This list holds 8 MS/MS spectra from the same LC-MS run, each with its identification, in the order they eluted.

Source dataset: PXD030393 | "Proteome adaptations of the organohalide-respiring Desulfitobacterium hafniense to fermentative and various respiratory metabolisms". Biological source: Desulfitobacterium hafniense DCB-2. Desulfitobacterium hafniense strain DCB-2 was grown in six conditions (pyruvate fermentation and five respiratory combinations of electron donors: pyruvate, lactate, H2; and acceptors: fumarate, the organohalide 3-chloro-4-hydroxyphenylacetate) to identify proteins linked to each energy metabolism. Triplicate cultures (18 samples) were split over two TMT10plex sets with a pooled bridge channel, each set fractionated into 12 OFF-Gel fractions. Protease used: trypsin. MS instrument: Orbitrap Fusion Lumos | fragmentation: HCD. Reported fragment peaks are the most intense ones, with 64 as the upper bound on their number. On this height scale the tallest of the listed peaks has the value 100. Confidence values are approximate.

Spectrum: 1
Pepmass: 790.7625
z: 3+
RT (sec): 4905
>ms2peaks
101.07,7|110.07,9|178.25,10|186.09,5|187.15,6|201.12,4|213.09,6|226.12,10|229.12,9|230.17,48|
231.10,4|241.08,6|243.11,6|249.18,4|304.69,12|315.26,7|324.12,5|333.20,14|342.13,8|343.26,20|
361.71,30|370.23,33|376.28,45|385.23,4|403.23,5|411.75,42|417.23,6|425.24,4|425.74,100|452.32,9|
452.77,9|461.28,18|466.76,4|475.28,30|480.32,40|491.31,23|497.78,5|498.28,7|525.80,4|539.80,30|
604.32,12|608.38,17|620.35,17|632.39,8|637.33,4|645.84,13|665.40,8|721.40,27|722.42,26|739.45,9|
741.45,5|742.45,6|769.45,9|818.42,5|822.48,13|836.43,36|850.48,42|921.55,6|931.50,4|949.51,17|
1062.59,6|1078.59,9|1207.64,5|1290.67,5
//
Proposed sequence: [+229.1629]-LHQGGQVEETLLDTEDK[+229.1629], 99%
Elemental formula: C96[13C]8H170N24[15N]2O36 | Precursor mass error: +7.4 ppm | Explained intensity: 76% | Bond coverage: 16 of 16 | Precursor neutral mass: 2369.266 Da
Fragment matches:
mz,ion
101.07,immonium Q
110.07,immonium H
186.09,internal QG
201.12,internal VE-CO
213.09,internal ET-H2O
229.12,internal VE
230.17,cleaved tag
231.10,internal ET
243.11,internal QGG
304.69,b(3)++
315.26,a(1)
333.20,b(4)++
343.26,b(1)
361.71,b(5)++
376.28,y(1)
417.23,b(6)-NH3++
425.74,b(6)++
452.32,a(2)
466.76,b(7)-NH3++
475.28,b(7)++
480.32,b(2)
491.31,y(2)
539.80,b(8)++
604.32,b(9)++
608.38,b(3)
620.35,y(3)
645.84,b(10)-H2O++
665.40,b(4)
721.40,y(4)
722.42,b(5)
818.42,y(5)-H2O
822.48,a(6)
836.43,y(5)
850.48,b(6)
931.50,y(6)-H2O
949.51,y(6)
1062.59,y(7)
1078.59,b(8)
1207.64,b(9)
1290.67,b(10)-H2O

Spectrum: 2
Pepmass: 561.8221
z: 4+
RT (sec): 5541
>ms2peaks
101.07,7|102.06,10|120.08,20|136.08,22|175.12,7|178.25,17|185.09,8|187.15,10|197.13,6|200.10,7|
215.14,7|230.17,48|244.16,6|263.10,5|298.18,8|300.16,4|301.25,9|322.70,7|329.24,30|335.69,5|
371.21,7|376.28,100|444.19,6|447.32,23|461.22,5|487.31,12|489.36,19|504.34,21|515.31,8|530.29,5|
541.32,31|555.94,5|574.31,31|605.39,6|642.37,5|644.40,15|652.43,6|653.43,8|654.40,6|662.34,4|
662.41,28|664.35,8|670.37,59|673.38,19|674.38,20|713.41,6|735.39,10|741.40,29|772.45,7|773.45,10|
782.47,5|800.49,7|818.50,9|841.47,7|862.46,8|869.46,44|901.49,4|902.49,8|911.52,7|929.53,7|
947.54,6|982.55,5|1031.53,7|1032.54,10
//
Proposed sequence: [+229.1629]-VPDEAQITTIEGVGTQK[+229.1629], 99%
Elemental formula: C92[13C]8H168N22[15N]2O33 | Precursor mass error: +7.9 ppm | Explained intensity: 61% | Bond coverage: 12 of 16 | Precursor neutral mass: 2243.259 Da
Fragment matches:
mz,ion
101.07,immonium Q
102.06,immonium E
187.15,internal IT-CO
197.13,internal IT-H2O
200.10,internal AQ
215.14,internal IT
230.17,cleaved tag
244.16,y(2)-NH3++
300.16,internal IEG
301.25,a(1)
322.70,y(4)-H2O++
329.24,b(1)
376.28,y(1)
487.31,y(2)-NH3
504.34,y(2)
541.32,b(3)
605.39,y(3)
642.37,a(4)
644.40,y(4)-H2O
662.41,y(4)
670.37,b(4)
713.41,a(5)
741.40,b(5)
800.49,y(6)-H2O
818.50,y(6)
841.47,a(6)
869.46,b(6)
929.53,y(7)-H2O
947.54,y(7)
982.55,b(7)

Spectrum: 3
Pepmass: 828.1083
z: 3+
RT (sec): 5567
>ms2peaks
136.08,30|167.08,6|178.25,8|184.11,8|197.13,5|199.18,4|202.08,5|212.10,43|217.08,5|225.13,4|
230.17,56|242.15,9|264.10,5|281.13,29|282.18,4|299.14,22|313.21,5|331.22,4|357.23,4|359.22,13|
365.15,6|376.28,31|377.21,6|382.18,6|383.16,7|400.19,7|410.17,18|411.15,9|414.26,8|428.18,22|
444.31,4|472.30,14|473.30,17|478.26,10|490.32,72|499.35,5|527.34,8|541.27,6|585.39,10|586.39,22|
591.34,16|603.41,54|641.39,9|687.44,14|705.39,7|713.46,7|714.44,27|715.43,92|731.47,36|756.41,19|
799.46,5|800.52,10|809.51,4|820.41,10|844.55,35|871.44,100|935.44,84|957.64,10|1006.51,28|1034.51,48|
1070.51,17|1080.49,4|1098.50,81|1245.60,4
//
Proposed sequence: [+229.1629]-M[+15.9949]TINDDYPNSEIIQLNK[+229.1629], 99%
Elemental formula: C102[13C]8H178N24[15N]2O36S | Precursor mass error: +8.2 ppm | Explained intensity: 73% | Bond coverage: 13 of 16 | Precursor neutral mass: 2481.303 Da
Fragment matches:
mz,ion
136.08,immonium Y
184.11,internal PN-CO
202.08,internal NS
212.10,internal PN
217.08,internal SE
230.17,cleaved tag
242.15,internal IQ
281.13,internal PNS-H2O
299.14,internal PNS
376.28,y(1)
377.21,b(1)
414.26,b(2)-CH4SO
428.18,internal PNSE
478.26,b(2)
490.32,y(2)
527.34,b(3)-CH4SO
541.27,internal PNSEI
591.34,b(3)
603.41,y(3)
641.39,b(4)-CH4SO
705.39,b(4)
713.46,y(4)-H2O
714.44,y(4)-NH3
731.47,y(4)
756.41,b(5)-CH4SO
820.41,b(5)
844.55,y(5)
871.44,b(6)-CH4SO
935.44,b(6)
957.64,y(6)
1034.51,b(7)-CH4SO
1070.51,a(7)
1080.49,b(7)-H2O
1098.50,b(7)
1245.60,b(9)-CH4SO

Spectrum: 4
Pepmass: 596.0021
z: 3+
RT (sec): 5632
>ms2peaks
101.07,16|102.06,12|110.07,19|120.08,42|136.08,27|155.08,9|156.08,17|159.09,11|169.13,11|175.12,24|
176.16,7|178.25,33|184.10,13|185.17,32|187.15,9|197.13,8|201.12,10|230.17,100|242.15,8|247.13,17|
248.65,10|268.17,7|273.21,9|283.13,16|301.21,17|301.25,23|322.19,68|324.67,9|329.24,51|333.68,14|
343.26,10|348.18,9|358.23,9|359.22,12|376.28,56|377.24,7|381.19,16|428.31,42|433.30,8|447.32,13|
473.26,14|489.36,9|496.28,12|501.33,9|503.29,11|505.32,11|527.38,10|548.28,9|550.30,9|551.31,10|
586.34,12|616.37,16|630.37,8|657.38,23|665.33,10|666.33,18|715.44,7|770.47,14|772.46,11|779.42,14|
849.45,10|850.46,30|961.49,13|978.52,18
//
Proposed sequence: [+229.1629]-QDIALFNSYEK[+229.1629], 99%
Elemental formula: C76[13C]8H130N16[15N]2O24 | Precursor mass error: +7.3 ppm | Explained intensity: 29% | Bond coverage: 7 of 10 | Precursor neutral mass: 1784.984 Da
Fragment matches:
mz,ion
101.07,immonium Q
102.06,immonium E
120.08,immonium F
136.08,immonium Y
230.17,cleaved tag
358.23,b(1)
376.28,y(1)
473.26,b(2)
505.32,y(2)
586.34,b(3)
657.38,b(4)
770.47,b(5)

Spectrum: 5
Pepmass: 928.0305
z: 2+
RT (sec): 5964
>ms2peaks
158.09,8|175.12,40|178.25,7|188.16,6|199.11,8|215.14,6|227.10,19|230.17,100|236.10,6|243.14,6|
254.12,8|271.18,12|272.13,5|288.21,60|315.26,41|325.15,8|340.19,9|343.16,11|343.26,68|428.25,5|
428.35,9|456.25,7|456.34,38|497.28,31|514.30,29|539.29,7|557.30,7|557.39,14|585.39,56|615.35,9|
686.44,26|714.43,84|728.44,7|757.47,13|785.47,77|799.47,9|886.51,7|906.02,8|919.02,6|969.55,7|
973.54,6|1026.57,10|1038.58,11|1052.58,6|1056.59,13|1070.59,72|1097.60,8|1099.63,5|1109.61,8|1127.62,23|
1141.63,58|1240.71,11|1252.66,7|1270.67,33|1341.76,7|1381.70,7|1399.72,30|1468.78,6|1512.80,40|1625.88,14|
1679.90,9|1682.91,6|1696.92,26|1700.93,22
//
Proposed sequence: [+229.1629]-LLEEAPSSALTPELR, 99%
Elemental formula: C79[13C]4H140N19[15N]O27 | Precursor mass error: +8.8 ppm | Explained intensity: 89% | Bond coverage: 13 of 14 | Precursor neutral mass: 1854.046 Da
Fragment matches:
mz,ion
158.09,y(1)-NH3
175.12,y(1)
199.11,internal TP
215.14,internal LT
227.10,internal PE
230.17,cleaved tag
243.14,internal LE
254.12,internal PSS-H2O
271.18,y(2)-NH3
272.13,internal PSS
288.21,y(2)
315.26,a(1)
340.19,internal PEL
343.16,internal APSS
343.26,b(1)
428.35,a(2)
456.25,internal PSSAL
456.34,b(2)
497.28,y(4)-NH3
514.30,y(4)
557.30,internal PSSALT
557.39,a(3)
585.39,b(3)
615.35,y(5)
686.44,a(4)
714.43,b(4)
728.44,y(6)
757.47,a(5)
785.47,b(5)
799.47,y(7)
886.51,y(8)
919.02,prec-H2O++
969.55,b(7)
973.54,y(9)
1038.58,b(8)-H2O
1052.58,y(10)-H2O
1056.59,b(8)
1070.59,y(10)
1099.63,a(9)
1109.61,b(9)-H2O
1127.62,b(9)
1141.63,y(11)
1240.71,b(10)
1252.66,y(12)-H2O
1270.67,y(12)
1341.76,b(11)
1381.70,y(13)-H2O
1399.72,y(13)
1512.80,y(14)

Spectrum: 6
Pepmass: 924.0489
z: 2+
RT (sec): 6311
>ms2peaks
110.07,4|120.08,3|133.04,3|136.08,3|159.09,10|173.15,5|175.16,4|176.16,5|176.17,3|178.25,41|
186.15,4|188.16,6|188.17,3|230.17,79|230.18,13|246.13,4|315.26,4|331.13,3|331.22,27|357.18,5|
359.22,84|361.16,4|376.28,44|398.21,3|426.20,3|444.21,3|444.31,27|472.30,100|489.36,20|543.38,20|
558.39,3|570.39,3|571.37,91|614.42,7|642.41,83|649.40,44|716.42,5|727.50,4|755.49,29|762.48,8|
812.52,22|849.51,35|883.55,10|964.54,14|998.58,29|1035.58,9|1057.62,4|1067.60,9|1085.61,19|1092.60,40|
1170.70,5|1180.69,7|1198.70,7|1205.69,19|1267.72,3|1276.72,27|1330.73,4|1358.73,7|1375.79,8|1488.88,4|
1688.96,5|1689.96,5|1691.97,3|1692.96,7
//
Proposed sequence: [+229.1629]-ELVALGADSIC[+57.0215]IK[+229.1629], 99%
Elemental formula: C76[13C]8H145N17[15N]2O24S | Precursor mass error: +10.4 ppm | Explained intensity: 86% | Bond coverage: 12 of 12 | Precursor neutral mass: 1846.083 Da
Fragment matches:
mz,ion
133.04,immonium C(cam)
230.17,cleaved tag
331.13,internal GADS
331.22,a(1)
357.18,internal LGAD
359.22,b(1)
361.16,internal SIC[+57.0215]
376.28,y(1)
444.31,a(2)
472.30,b(2)
489.36,y(2)
543.38,a(3)
571.37,b(3)
614.42,a(4)
642.41,b(4)
649.40,y(3)
727.50,a(5)
755.49,b(5)
762.48,y(4)
812.52,b(6)
849.51,y(5)
883.55,b(7)
964.54,y(6)
998.58,b(8)
1035.58,y(7)
1057.62,a(9)
1067.60,b(9)-H2O
1085.61,b(9)
1092.60,y(8)
1170.70,a(10)
1180.69,b(10)-H2O
1198.70,b(10)
1205.69,y(9)
1276.72,y(10)
1330.73,a(11)
1358.73,b(11)
1375.79,y(11)
1488.88,y(12)

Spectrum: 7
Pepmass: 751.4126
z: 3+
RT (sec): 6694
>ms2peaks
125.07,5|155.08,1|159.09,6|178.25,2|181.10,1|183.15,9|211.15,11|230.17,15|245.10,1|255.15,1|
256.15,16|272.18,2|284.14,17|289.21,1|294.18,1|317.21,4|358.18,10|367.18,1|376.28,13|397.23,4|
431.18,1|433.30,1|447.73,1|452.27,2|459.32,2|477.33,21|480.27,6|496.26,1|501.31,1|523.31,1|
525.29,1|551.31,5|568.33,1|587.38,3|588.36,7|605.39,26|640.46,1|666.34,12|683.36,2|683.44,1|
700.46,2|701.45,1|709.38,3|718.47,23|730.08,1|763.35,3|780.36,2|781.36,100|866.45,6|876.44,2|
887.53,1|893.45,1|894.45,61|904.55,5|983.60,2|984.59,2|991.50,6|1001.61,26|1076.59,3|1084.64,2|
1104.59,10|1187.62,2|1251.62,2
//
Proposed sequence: [+229.1629]-SYADDLPLM[+15.9949]PWLQTK[+229.1629], 99%
Elemental formula: C98[13C]8H164N20[15N]2O29S | Precursor mass error: +8.7 ppm | Explained intensity: 94% | Bond coverage: 14 of 14 | Precursor neutral mass: 2251.216 Da
Fragment matches:
mz,ion
159.09,immonium W
183.15,internal LP-CO
211.15,internal LP
230.17,cleaved tag
245.10,internal M[+15.9949]P
256.15,internal PW-CO
284.14,internal PW
289.21,a(1)
317.21,b(1)
358.18,internal PLM[+15.9949]
376.28,y(1)
397.23,internal PWL
431.18,internal M[+15.9949]PW
452.27,a(2)
459.32,y(2)-H2O
477.33,y(2)
480.27,b(2)
501.31,y(6)++
523.31,a(3)
525.29,internal PWLQ
551.31,b(3)
587.38,y(3)-H2O
588.36,y(3)-NH3
605.39,y(3)
666.34,b(4)
700.46,y(4)-H2O
701.45,y(4)-NH3
718.47,y(4)
730.08,prec-CH4SO+++
763.35,b(5)-H2O
781.36,b(5)
866.45,a(6)
876.44,b(6)-H2O
887.53,y(5)-NH3
894.45,b(6)
904.55,y(5)
983.60,y(6)-H2O
984.59,y(6)-NH3
991.50,b(7)
1001.61,y(6)
1076.59,a(8)
1084.64,y(7)-CH4SO
1104.59,b(8)
1187.62,b(9)-CH4SO
1251.62,b(9)

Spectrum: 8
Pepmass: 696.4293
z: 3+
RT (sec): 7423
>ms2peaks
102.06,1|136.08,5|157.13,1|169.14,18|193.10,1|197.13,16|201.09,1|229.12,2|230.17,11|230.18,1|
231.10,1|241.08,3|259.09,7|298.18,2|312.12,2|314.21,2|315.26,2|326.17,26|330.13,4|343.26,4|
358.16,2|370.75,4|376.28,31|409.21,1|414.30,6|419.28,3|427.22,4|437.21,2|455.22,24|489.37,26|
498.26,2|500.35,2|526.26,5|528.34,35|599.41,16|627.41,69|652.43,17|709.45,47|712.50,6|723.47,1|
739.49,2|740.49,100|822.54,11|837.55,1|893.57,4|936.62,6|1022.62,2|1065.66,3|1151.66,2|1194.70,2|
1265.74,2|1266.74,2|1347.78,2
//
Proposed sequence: [+229.1629]-LANVIPVEEALGYLK[+229.1629], 99%
Elemental formula: C92[13C]8H165N19[15N]2O26 | Precursor mass error: +10.4 ppm | Explained intensity: 96% | Bond coverage: 14 of 14 | Precursor neutral mass: 2086.266 Da
Fragment matches:
mz,ion
102.06,immonium E
136.08,immonium Y
169.14,internal PV-CO
197.13,internal PV
201.09,internal EA
229.12,internal VE
230.17,cleaved tag
231.10,internal EE-CO
241.08,internal EE-H2O
259.09,internal EE
312.12,internal EEA-H2O
315.26,a(1)
326.17,internal PVE
330.13,internal EEA
343.26,b(1)
358.16,internal VEE
376.28,y(1)
414.30,b(2)
455.22,internal PVEE
489.37,y(2)
500.35,a(3)
526.26,internal PVEEA
528.34,b(3)
599.41,a(4)
627.41,b(4)
652.43,y(3)
709.45,y(4)
712.50,a(5)
723.47,b(5)-NH3
740.49,b(5)
822.54,y(5)
837.55,b(6)
893.57,y(6)
936.62,b(7)
1022.62,y(7)
1065.66,b(8)
1151.66,y(8)
1194.70,b(9)
1265.74,b(10)
1266.74,b(10) M+1
1347.78,y(10)